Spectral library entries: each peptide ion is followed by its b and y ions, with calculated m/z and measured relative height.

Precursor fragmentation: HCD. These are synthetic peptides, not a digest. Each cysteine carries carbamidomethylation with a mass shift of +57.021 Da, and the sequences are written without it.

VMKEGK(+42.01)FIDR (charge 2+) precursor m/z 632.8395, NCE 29
175.119; 160 [y1]
231.116; 90 [b2]
290.146; 40 [y2]
359.211; 40 [b3]
403.230; 40 [y3]
488.254; 130 [b4]
517.785; 999 [y8²⁺]
545.275; 10 [b5]
550.298; 100 [y4]
583.305; 490 [y9²⁺]
715.381; 40 [b6]
720.404; 40 [y5]
777.425; 440 [y6]
862.449; 10 [b7]
906.468; 639 [y7]
975.533; 10 [b8]
1034.563; 440 [y8]
1090.560; 40 [b9]
1165.603; 50 [y9]

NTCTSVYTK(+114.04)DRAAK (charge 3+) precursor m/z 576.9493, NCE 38
145.097; 20 [y3²⁺]
147.113; 260 [y1]
216.098; 310 [b2]
218.150; 90 [y2]
223.148; 20 [y4²⁺]
289.187; 50 [y3]
376.129; 50 [b3]
401.730; 80 [y6²⁺]
445.288; 370 [y4]
452.254; 210 [y7²⁺]
533.786; 599 [y8²⁺]
560.315; 380 [y5]
583.320; 240 [y9²⁺]
626.836; 390 [y10²⁺]
677.360; 410 [y11²⁺]
757.375; 320 [y12²⁺]
802.453; 450 [y6]
807.899; 40 [y13²⁺]
903.501; 899 [y7]
1066.564; 999 [y8]
1165.632; 190 [y9]
1252.664; 220 [y10]
1353.712; 50 [y11]

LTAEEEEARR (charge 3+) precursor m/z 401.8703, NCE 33
175.119; 390 [y1]
201.632; 90 [y3²⁺]
215.139; 110 [b2]
266.154; 100 [y4²⁺]
330.675; 150 [y5²⁺]
395.196; 250 [y6²⁺]
402.257; 140 [y3]
459.717; 250 [y7²⁺]
495.236; 999 [y8²⁺]
531.300; 30 [y4]
545.760; 939 [y9²⁺]
660.342; 30 [y5]
789.385; 30 [y6]
918.428; 20 [y7]

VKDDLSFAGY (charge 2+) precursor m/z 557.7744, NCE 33
182.081; 999 [y1]
228.171; 30 [b2]
239.103; 689 [y2]
310.140; 100 [y3]
343.198; 30 [b3]
457.208; 20 [y4]
458.225; 60 [b4]
571.309; 50 [b5]
658.341; 110 [b6]
805.409; 170 [b7]
876.446; 110 [b8]
933.468; 140 [b9]
1015.473; 190 [y9]

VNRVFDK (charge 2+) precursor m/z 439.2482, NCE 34
147.113; 819 [y1]
214.119; 50 [b2]
262.140; 370 [y2]
370.220; 500 [b3]
389.714; 130 [y6²⁺]
409.208; 110 [y3]
469.288; 230 [b4]
508.277; 60 [y4]
616.357; 340 [b5]
664.378; 110 [y5]
731.383; 999 [b6]
778.421; 529 [y6]

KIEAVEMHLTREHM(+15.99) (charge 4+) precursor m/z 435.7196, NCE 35
166.053; 602 [y1]
242.186; 103 [b2]
303.112; 176 [y2]
313.820; 162 [y7³⁺]
345.155; 73 [y5²⁺]
357.501; 103 [y8³⁺]
371.229; 206 [b3]
401.697; 308 [y6²⁺]
432.155; 44 [y3]
433.538; 29 [y10³⁺]
442.266; 573 [b4]
470.227; 999 [y7²⁺]
525.608; 44 [b13³⁺]
526.284; 59 [b9²⁺]
535.747; 514 [y8²⁺]
541.334; 294 [b5]
588.256; 103 [y4]
600.268; 617 [y9²⁺]
649.803; 279 [y10²⁺]
670.377; 132 [b6]
685.321; 294 [y11²⁺]
689.304; 529 [y5]
749.842; 206 [y12²⁺]
802.388; 558 [y6]
939.447; 162 [y7]
1070.487; 44 [y8]
1199.530; 29 [y9]

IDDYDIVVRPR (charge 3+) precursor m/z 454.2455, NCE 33
175.119; 60 [y1]
229.118; 70 [b2]
264.174; 20 [y4²⁺]
272.172; 80 [y2]
313.708; 40 [y5²⁺]
344.145; 20 [b3]
370.250; 400 [y6²⁺]
427.764; 90 [y7²⁺]
428.273; 60 [y3]
507.209; 10 [b4]
509.296; 529 [y8²⁺]
527.341; 50 [y4]
566.809; 579 [y9²⁺]
622.235; 20 [b5]
624.323; 999 [y10²⁺]
626.410; 80 [y5]
739.494; 30 [y6]
854.521; 30 [y7]